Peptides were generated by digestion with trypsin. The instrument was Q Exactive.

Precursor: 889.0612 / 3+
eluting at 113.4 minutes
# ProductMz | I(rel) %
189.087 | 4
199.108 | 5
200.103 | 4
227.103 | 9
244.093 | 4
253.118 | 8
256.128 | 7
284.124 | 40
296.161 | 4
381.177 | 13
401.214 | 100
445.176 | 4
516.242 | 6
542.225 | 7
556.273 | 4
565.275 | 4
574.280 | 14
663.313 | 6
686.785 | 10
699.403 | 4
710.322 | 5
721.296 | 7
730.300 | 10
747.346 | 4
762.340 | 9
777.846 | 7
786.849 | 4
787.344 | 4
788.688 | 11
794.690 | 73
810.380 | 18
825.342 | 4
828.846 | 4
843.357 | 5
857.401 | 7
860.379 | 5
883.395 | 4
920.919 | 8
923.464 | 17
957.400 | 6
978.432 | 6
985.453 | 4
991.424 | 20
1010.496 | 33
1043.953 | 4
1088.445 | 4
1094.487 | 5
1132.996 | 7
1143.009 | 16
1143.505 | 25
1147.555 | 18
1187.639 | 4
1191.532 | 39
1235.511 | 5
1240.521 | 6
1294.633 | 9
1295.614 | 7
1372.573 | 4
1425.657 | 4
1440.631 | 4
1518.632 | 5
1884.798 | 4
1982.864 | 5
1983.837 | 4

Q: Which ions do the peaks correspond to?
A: 401.214 -> y3, 794.690 -> y20³⁺, 284.124 -> b3, 1191.532 -> y20²⁺, 1010.496 -> y8, 1143.505 -> y19²⁺ 13C, 1147.555 -> y9, 810.380 -> y6, 923.464 -> y7, 1143.009 -> y19²⁺, 574.280 -> y9²⁺, 381.177 -> b4, 227.103 -> EP internal, 1294.633 -> y10, 920.919 -> y15²⁺, 256.128 -> a3, 542.225 -> PPTMD internal, 1132.996 -> b20²⁺, 978.432 -> y16²⁺, 663.313 -> y5, 516.242 -> y4, 1240.521 -> b12, 1518.632 -> b14, 710.322 -> b7, 199.108 -> PT internal, 1094.487 -> y18²⁺, 1043.953 -> y17²⁺, 565.275 -> y9-H2O²⁺, 883.395 -> p-NH3³⁺, 1425.657 -> y11, 296.161 -> PPT internal, 244.093 -> EN internal, 445.176 -> PTMD internal, 825.342 -> b8

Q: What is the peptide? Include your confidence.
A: PGEPPTMDTAENMFHSLFFDPER
Chance of being right: 99%